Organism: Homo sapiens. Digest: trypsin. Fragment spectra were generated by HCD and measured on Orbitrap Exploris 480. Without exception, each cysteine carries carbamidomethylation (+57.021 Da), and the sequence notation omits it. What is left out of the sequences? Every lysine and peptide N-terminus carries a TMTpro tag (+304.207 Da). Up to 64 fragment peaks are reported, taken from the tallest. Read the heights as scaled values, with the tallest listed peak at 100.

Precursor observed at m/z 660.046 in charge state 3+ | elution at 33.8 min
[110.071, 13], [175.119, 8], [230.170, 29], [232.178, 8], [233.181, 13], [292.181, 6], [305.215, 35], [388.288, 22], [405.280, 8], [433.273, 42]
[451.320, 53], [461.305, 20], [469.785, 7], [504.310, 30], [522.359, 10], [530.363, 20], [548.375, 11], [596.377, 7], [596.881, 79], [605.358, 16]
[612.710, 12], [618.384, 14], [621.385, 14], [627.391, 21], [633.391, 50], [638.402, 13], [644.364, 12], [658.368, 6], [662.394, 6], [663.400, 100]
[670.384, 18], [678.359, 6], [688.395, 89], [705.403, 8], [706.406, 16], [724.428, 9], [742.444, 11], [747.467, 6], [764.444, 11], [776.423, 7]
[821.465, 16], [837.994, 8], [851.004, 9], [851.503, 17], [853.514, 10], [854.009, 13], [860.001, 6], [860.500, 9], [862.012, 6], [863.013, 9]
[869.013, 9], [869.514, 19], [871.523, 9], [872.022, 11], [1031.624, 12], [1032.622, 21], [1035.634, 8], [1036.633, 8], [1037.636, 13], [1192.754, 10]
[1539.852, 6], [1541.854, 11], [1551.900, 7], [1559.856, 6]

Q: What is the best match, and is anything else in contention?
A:
1. QATT[+79.9663]PKPDK (99%)

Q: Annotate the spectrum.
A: 305.22 [cleaved tag]; 405.28 [a1]; 433.27 [b1]; 451.32 [y1]; 504.31 [b2]; 530.36 [internal PK]; 596.88 [y5++]; 605.36 [b3]; 627.39 [precursor-H3PO4+++]; 638.40 [y6-H3PO4++]; 658.37 [b6++]; 663.40 [y3]; 688.40 [b4-H3PO4]; 742.44 [internal PKPD]; 1192.75 [y5]

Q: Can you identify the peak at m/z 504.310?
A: m/z 504.310 is due to b2, that is, the first 2 residues (QA), charge 1+.

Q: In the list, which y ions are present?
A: y1, y3 and y5.

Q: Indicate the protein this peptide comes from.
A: Biorientation of chromosomes in cell division protein 1-like 1 (BOD1L1, Q8NFC6), residues 935 to 943.

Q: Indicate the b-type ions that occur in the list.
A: b1, b2, b3 and b6.